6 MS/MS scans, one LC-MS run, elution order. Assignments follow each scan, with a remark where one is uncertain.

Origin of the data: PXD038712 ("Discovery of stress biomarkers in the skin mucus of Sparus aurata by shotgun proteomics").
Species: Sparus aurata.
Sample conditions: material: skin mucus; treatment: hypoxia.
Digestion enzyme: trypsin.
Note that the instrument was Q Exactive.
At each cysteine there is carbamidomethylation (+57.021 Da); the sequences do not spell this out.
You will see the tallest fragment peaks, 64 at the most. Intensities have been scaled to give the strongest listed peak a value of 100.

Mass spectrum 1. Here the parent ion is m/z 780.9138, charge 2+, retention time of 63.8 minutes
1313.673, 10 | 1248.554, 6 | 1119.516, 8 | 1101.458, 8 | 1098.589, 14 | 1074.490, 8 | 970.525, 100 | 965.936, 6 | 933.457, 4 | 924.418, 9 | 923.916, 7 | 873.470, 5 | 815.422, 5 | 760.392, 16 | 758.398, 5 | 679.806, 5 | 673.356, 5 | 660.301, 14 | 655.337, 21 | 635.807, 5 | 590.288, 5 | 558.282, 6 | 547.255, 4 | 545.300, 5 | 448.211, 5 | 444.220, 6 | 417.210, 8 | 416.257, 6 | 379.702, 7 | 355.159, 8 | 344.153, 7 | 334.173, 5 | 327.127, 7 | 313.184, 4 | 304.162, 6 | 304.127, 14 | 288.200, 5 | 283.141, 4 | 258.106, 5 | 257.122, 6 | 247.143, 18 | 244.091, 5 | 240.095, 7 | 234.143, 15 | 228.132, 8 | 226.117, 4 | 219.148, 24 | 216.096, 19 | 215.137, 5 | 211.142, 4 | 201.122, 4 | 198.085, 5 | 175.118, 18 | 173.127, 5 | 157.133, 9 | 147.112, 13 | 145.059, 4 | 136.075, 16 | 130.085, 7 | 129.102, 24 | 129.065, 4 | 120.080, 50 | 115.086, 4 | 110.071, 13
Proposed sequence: VFSQQPLSQEQLR as its M+1 isotope
ID confidence: 0.99
Not ruled out: none close
Formula: C68H110N20O22
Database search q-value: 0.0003
Measured neutral mass: 1559.813 Da (M+1 peak)
Order not fixed by the main ion series: V1-F2
Annotation:
- 970.53: y8
- 120.08: Imm-F
- 219.15: a2
- 216.10: internal SQ
- 175.12: y1
- 247.14: b2
- 760.39: y6
- 1098.59: y9
- 1313.67: y11
- 240.10: internal QE-18
- 344.15: internal SQQ
- 416.26: y3
- 257.12: internal QQ
- 444.22: b4-18
- 590.29: b5
- 334.17: b3
- 673.36: y5
- 258.11: internal QE
- 873.47: y7
- 545.30: y4
- 173.13: internal LS-28
- 288.20: y2
- 198.09: internal SQ-18
- 226.12: internal QP
- 211.14: internal PL
- 201.12: internal LS

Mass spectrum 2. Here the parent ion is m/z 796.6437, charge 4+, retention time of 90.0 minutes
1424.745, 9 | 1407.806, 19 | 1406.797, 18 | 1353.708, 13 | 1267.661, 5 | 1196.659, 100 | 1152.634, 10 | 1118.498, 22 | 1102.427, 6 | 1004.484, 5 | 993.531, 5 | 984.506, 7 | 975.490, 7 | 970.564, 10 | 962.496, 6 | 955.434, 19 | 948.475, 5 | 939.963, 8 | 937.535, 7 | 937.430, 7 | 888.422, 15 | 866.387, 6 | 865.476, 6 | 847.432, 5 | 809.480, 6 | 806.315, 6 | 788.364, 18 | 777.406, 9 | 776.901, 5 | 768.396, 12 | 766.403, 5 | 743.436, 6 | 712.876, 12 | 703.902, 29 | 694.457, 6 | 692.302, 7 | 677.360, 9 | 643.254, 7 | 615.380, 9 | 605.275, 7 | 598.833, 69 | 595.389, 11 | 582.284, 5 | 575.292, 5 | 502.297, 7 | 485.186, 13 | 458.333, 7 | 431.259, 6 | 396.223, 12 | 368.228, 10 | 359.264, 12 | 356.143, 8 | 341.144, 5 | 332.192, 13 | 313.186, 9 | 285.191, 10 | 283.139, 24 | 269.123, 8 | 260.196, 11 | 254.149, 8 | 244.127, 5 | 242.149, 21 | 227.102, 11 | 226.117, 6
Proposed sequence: LGAAPEEESAYVAGERQ(+0.98)ASNSQQDVHVVLK
ID confidence: 0.80
Not ruled out: LGAAPEEESAYVAGERQASNSQQDVHVVLK as its M+1 isotope [0.05]
The extra dalton could be deamidation or an isotope peak.
Measured neutral mass: 3182.546 Da
Annotation, taking the likeliest candidate:
- 1118.50: b11
- 242.15: b3
- 955.43: b10
- 485.19: internal PEEE
- 1353.71: y12
- 359.26: y3
- 712.88: y13^2
- 768.40: y14-18^2
- 260.20: y2
- 595.39: y5
- 285.19: a4
- 1152.63: y10
- 313.19: b4
- 1424.75: y13
- 677.36: y12^2
- 939.96: y17-17^2
- 356.14: internal PEE
- 937.43: b10-18
- 975.49: y18-17^2
- 643.25: internal PEEESA
- 937.54: y8
- 458.33: y4
- 694.46: y6
- 866.39: b9-18
- 809.48: y7
- 948.48: y17^2

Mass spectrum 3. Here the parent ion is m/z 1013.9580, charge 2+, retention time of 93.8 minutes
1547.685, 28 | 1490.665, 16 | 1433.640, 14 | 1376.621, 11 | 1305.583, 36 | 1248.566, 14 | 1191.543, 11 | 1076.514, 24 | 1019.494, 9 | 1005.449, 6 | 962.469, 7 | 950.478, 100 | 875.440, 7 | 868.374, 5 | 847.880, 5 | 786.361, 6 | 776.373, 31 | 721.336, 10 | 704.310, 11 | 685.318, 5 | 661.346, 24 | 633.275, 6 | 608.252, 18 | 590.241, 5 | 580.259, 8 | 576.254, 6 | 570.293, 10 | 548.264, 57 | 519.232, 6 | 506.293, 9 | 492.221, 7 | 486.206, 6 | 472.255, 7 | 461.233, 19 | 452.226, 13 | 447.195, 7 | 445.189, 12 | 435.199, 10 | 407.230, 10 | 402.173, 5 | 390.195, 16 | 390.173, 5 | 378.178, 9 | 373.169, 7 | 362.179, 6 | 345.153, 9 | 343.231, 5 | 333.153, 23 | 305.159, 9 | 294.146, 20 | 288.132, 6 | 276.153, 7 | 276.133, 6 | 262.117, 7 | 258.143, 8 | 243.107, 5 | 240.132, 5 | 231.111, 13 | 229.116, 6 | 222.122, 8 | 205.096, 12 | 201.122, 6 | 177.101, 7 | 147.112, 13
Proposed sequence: YPEQ(+0.98)LPGQLYDADTQCK
ID confidence: 0.20
Not ruled out: LVNGGGGGGGGGGGGGGGGGAGVGGGGEK [0.10]
More than one peptide fits the precursor and some of the fragments.
Measured neutral mass: 2025.901 Da
Annotation, taking the likeliest candidate:
- 1305.58: b11
- 1490.67: y13-18
- 147.11: y1
- 704.31: y6-18
- 1376.62: b12
- 435.20: y3
- 1005.45: precursor-17^2
- 786.36: b7
- 243.11: b2-18

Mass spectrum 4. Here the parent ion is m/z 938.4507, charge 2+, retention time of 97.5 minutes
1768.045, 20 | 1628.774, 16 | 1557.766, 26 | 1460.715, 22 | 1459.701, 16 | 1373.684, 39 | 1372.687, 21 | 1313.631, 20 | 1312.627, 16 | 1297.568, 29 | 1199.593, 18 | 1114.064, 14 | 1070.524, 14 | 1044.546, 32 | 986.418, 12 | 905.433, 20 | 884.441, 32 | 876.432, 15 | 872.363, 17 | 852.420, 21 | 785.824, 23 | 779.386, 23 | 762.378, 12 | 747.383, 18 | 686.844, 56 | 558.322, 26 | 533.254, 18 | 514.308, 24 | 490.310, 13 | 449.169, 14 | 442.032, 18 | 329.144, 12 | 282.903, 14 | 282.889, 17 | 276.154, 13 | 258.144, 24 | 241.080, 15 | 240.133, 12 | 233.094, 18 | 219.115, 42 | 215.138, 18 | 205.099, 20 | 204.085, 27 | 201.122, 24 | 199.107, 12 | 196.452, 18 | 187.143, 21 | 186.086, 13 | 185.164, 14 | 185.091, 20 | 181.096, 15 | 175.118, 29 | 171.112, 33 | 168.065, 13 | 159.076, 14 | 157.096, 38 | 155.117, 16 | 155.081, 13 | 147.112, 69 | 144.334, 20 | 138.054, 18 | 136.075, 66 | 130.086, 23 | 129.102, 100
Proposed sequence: M(+15.99)VSDINGAWHTLEGAEK as its M+2 isotope
ID confidence: 0.99
Not ruled out: none close
Formula: C80H124N22O28S
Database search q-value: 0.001
Measured neutral mass: 1874.887 Da (M+2 peak)
Order not fixed by the main ion series: M1-D4, N6-A8, T11-L12, E13-A15
Annotation:
- 129.10: y1-18
- 147.11: y1
- 219.12: a2
- 884.44: y8
- 258.14: y2-18
- 130.09: y1-17
- 1313.63: y12 M+1
- 905.43: precursor-64^2
- 747.38: y7
- 533.25: y5
- 1312.63: y12
- 449.17: b4
- 1070.52: y9
- 276.15: y2

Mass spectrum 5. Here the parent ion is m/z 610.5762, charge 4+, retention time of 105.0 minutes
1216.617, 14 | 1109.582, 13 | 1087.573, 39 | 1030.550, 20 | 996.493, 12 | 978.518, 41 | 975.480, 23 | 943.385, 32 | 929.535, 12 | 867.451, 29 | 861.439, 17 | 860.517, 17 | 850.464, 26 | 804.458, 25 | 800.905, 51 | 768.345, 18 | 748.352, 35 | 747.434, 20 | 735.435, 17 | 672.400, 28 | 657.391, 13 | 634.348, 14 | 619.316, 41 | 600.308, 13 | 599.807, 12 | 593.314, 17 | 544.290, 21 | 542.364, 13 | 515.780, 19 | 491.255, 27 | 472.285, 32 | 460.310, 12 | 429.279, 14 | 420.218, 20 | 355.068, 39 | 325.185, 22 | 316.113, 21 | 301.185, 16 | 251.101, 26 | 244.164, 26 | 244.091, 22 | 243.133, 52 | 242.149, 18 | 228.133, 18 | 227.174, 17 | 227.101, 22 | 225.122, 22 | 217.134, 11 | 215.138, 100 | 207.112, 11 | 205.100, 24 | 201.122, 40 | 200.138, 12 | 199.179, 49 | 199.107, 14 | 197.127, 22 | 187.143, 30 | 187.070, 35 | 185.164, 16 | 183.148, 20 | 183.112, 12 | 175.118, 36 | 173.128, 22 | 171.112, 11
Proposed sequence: IEGGIKAPEVDIEGPEFDIKGPK as its M+1 isotope
ID confidence: 0.99
Not ruled out: none close
Formula: C110H176N26O36
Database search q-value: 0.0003
Measured neutral mass: 2438.276 Da (M+1 peak)
Order not fixed by the main ion series: I1-E2, G3-D11, P15-E16, P22-K23
Annotation:
- 215.14: a2
- 243.13: b2
- 1087.57: y10
- 244.16: y2
- 804.46: y7
- 244.09: internal EGG
- 225.12: b2-18
- 544.29: y10^2
- 1030.55: y9
- 515.78: y9^2
- 228.13: internal GGI
- 301.19: y3
- 429.28: y4
- 1216.62: y11
- 542.36: y5
- 657.39: y6
- 600.31: y11-18^2 M+1
- 1109.58: b11
- 996.49: b19-18^2
- 599.81: y11-18^2

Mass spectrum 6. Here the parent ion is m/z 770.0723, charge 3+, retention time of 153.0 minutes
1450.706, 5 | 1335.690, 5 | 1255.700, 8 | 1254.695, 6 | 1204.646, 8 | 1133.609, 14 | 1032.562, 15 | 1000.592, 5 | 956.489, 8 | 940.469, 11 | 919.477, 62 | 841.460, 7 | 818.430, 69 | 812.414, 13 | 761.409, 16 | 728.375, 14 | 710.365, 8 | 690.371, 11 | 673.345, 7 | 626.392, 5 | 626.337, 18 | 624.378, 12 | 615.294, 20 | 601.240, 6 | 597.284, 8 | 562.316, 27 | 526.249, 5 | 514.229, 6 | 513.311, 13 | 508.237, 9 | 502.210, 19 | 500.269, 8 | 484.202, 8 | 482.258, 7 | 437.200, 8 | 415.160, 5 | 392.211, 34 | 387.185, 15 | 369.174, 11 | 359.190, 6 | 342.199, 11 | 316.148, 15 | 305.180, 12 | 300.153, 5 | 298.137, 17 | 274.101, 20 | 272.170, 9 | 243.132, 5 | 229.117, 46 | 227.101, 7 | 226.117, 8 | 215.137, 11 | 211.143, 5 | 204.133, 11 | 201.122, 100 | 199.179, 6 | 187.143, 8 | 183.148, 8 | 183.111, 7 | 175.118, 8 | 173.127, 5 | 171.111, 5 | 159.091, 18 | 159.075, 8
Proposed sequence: DLSADIILDM(+15.99)ATLTGAQGISTGK as its M+1 isotope
ID confidence: 0.90
Not ruled out: none close
Formula: C97H167N25O37S
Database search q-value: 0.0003
Measured neutral mass: 2307.195 Da (M+1 peak)
Order not fixed by the main ion series: D1-L2, G18-I19, G22-K23
Annotation:
- 201.12: a2
- 818.43: y9
- 919.48: y10
- 229.12: b2
- 392.21: y4
- 562.32: y6
- 274.10: internal SAD
- 615.29: b6
- 502.21: b5
- 298.14: b3-18
- 761.41: y8
- 316.15: b3
- 387.19: b4
- 1032.56: y11
- 1133.61: y12
- 728.38: b7
- 305.18: y3
- 369.17: b4-18
- 204.13: y2
- 690.37: y7
- 342.20: internal DII
- 215.14: internal TL
- 159.08: internal SA
- 1204.65: y13
- 597.28: b6-18
- 956.49: b9
- 187.14: internal TL-28
- 710.37: b7-18
- 484.20: b5-18
- 841.46: b8
- 673.35: y7-17
- 359.19: a4
- 300.15: internal ADI
- 171.11: internal GI